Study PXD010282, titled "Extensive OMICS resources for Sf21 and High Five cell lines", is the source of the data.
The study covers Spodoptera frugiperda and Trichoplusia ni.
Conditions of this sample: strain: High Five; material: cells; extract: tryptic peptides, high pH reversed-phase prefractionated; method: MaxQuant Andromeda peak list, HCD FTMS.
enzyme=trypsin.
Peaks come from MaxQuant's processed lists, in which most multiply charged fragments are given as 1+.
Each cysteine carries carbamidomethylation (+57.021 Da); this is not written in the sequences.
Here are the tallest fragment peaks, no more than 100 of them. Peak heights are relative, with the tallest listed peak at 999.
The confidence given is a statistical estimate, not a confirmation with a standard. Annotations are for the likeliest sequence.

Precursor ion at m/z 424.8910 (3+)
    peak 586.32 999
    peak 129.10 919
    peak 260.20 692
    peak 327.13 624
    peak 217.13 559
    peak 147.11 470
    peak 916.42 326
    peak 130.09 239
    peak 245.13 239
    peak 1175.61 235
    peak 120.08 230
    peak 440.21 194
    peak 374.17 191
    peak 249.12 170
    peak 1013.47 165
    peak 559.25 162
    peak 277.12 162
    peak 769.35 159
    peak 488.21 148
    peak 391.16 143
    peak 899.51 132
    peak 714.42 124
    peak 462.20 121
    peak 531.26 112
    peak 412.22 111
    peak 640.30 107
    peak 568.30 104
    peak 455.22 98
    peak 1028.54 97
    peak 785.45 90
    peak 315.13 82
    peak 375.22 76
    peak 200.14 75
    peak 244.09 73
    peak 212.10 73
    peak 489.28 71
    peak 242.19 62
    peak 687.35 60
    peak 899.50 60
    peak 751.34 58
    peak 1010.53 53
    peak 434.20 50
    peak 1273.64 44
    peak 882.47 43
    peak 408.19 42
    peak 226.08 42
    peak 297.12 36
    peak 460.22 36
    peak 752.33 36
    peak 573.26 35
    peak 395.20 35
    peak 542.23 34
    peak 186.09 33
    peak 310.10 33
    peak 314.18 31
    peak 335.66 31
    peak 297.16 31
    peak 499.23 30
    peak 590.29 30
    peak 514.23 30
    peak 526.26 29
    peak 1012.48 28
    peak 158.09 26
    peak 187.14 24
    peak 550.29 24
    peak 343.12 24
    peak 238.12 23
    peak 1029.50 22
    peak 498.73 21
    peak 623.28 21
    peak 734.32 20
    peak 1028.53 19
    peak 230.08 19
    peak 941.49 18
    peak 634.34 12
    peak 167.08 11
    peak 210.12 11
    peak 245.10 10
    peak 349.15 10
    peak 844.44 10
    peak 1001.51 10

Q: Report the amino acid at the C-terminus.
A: Residue: lysine (K).

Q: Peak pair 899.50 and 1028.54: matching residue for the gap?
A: The match is glutamate (E): gap 129.04, residue mass 129.04.

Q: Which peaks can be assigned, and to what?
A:
- y1, 147.11
- y2, 260.20
- y3, 375.22
- y5, 586.32
- y6, 714.42
- y7, 785.45
- y8, 899.50
- y9, 1028.54
- y10, 1175.61
- b2, 245.13
- b3, 374.17
- b4, 488.21
- b5, 559.25
- b6, 687.35
- b9, 1013.47
- y1-H2O, 129.10
- y1-NH3, 130.09
- y2-H2O, 242.19
- y5-H2O, 568.30
- y8-NH3, 882.47
- y9-H2O, 1010.53
- b5-NH3, 542.23
- b6-NH3(2+), 335.66
- b9-NH3(2+), 498.73
- a2, 217.13
- a4, 460.22
- a5, 531.26
- internal NA-CO, 158.09
- internal NA, 186.09
- internal AK, 200.14
- internal PN, 212.10
- internal EN-H2O, 226.08
- internal ND, 230.08
- internal EN, 244.09
- internal FE-CO, 249.12
- internal FE, 277.12
- internal ENA-H2O, 297.12
- internal NAK, 314.18
- internal ENA, 315.13
- internal PND, 327.13
- internal FEN, 391.16
- internal PNDI, 440.21
- internal KPND, 455.22
- internal FENA, 462.20
- Imm-F, 120.08

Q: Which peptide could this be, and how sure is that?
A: PFENAKPNDIK
Confidence in the match: 0.99